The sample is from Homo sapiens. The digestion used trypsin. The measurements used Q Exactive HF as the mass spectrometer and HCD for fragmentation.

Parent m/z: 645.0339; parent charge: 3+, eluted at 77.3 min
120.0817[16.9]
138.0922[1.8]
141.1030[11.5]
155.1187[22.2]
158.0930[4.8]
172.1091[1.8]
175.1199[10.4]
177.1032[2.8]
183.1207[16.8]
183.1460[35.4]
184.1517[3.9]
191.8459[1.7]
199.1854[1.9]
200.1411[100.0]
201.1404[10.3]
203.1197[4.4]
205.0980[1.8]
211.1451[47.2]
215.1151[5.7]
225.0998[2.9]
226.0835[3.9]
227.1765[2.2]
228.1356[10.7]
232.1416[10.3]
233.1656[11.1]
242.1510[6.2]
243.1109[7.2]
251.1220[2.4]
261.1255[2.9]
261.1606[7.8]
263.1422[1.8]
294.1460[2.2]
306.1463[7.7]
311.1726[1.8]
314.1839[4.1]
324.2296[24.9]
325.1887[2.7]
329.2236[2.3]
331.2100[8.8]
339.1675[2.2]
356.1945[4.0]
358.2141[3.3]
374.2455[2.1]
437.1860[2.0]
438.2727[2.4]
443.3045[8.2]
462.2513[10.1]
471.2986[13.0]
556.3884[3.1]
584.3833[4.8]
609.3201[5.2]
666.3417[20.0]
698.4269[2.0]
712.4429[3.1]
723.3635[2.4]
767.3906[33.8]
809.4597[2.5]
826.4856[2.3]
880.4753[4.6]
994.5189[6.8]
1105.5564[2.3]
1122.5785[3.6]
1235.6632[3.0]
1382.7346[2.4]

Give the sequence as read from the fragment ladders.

Precursor m/z 645.0339, charge 3+, neutral mass 1932.080 Da.

y series | from C-terminus | start H2O + H+ (19.018):
y1 175.1199: +156.1021 = R
y2 232.1416: +57.0217 = G
y3 331.2100: +99.0684 = V
y4 462.2513: +131.0413 = M
y5 609.3201: +147.0688 = F
y6 666.3417: +57.0216 = G
y7 767.3906: +101.0489 = T
y8 880.4753: +113.0847 = L/I
y9 994.5189: +114.0436 = N
y10 1122.5785: +128.0596 = Q
y11 1235.6632: +113.0847 = L/I
y12 1382.7346: +147.0714 = F
Delta (MH+ - last y): 550.35 = a gap that this step does not resolve

For the b series, read from the N-terminus and start from a proton (1.007):
b2 228.1356: +227.1283 = a gap, perhaps A + R, or L/I + N, or Q + V
b3 325.1887: +97.0531 = P
b4 438.2727: +113.0840 = L/I
b6 698.4269: +260.1542 = a gap, perhaps F + L/I

b 438.2727 plus y 1382.7346 differs from the neutral mass plus two protons by 113.09 = L/I

What the steps support is [227.1283 Da]PLLFLQNLTGFMVGR; they leave the rest open. Each L may be isoleucine.

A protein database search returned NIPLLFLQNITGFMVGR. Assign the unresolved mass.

227.1283 Da is NI, whose residues add up to 227.127.
Calculated mass 1932.066 Da; observed 1932.080 Da.

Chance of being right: 0.99
Peak assignments:
120.0817	imm F
158.0930	y1-NH3+
175.1199	y1+
177.1032	int. GF-CO
200.1411	a2+
205.0980	int. GF
211.1451	int. IP
215.1151	y2-NH3+
227.1765	int. LL
228.1356	b2+
232.1416	y2+
233.1656	int. LF-CO
242.1510	int. LQ
243.1109	int. QN
261.1606	int. LF
306.1463	int. TGF
314.1839	y3-NH3+
324.2296	int. IPL
325.1887	b3+
331.2100	y3+
356.1945	int. LQN
374.2455	int. LLF
437.1860	int. TGFM
438.2727	b4+
462.2513	y4+
471.2986	int. PLLF
584.3833	int. PLLFL
609.3201	y5+
666.3417	y6+
698.4269	b6+
712.4429	int. PLLFLQ
767.3906	y7+
880.4753	y8+
994.5189	y9+
1105.5564	y10-NH3+
1122.5785	y10+
1235.6632	y11+
1382.7346	y12+